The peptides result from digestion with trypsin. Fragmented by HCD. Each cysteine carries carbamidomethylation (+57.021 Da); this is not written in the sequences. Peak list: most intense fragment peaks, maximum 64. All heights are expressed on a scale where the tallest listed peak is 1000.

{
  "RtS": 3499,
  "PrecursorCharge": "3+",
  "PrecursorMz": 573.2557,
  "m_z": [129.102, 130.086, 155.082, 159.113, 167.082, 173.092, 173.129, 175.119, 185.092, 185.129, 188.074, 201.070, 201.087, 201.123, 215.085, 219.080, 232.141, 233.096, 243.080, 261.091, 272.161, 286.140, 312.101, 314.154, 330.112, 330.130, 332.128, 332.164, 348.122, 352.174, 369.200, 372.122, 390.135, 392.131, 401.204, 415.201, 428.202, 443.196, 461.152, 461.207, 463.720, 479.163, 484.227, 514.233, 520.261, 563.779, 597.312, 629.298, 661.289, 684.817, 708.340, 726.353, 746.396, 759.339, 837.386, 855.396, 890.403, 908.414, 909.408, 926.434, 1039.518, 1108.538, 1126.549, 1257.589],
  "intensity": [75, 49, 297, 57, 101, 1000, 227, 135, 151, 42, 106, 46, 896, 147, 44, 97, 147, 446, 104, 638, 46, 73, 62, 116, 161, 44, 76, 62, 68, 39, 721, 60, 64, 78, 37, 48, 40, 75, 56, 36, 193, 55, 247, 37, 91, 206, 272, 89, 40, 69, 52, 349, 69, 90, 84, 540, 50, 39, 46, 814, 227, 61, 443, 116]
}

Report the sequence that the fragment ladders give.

The 3+ precursor at m/z 573.2557 corresponds to a neutral mass of 1716.745 Da.

y series | from C-terminus | start H2O + H+ (19.018):
y1 175.119: +156.101 = R
y2 232.141: +57.022 = G
y3 369.200: +137.059 = H
y4 484.227: +115.027 = perhaps D
y5 597.312: +113.085 = L/I
y6 726.353: +129.041 = E
y7 855.396: +129.043 = E
y8 926.434: +71.038 = A
y9 1039.518: +113.084 = L/I
y10 1126.549: +87.031 = S
y11 1257.589: +131.040 = M
Delta mass, final y ion to intact peptide (MH+): 460.16 = a gap, left open

b ladder (N-terminus first), start = proton (1.007):
b2 201.087: +200.080 = a gap that fits A + E (order open)
b3 332.128: +131.041 = M

Across the two ladders, b 332.128 to the complement of y 1257.589: 129.04 = E

Partial sequence: [200.080]MEMSLAEEL[115.027]HGR. L = Leu or Ile.

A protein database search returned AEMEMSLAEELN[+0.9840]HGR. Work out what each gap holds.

200.080: AE, 200.080 by calculation
115.027: N[+0.9840], 115.027 by calculation
The whole peptide comes to 1716.745 Da, against 1716.745 measured.

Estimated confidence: confident
Assignments: 173.092: a2, 173.129: internal-SL-CO, 175.119: y1, 185.129: internal-LA, 201.070: internal-MS-H2O, 201.087: b2, 201.123: internal-SL, 219.080: internal-MS, 232.141: y2, 233.096: internal-EM-CO, 243.080: internal-EM-H2O, 261.091: internal-EM, 272.161: internal-SLA, 314.154: internal-MSL-H2O, 330.112: internal-EMS-H2O, 330.130: internal-AEE, 332.128: b3, 332.164: internal-MSL, 348.122: internal-EMS, 352.174: y3-NH3, 369.200: y3, 372.122: internal-EME-H2O, 390.135: internal-EME, 392.131: internal-MEM, 401.204: internal-SLAE, 428.202: y7++, 461.207: internal-EMSL, 463.720: y8++, 479.163: internal-MEMS, 484.227: y4, 520.261: y9++, 563.779: y10++, 597.312: y5, 629.298: y11++, 684.817: y12-H2O++, 708.340: y6-H2O, 726.353: y6, 759.339: y13++, 837.386: y7-H2O, 855.396: y7, 908.414: y8-H2O, 909.408: y8-NH3, 926.434: y8, 1039.518: y9, 1108.538: y10-H2O, 1126.549: y10, 1257.589: y11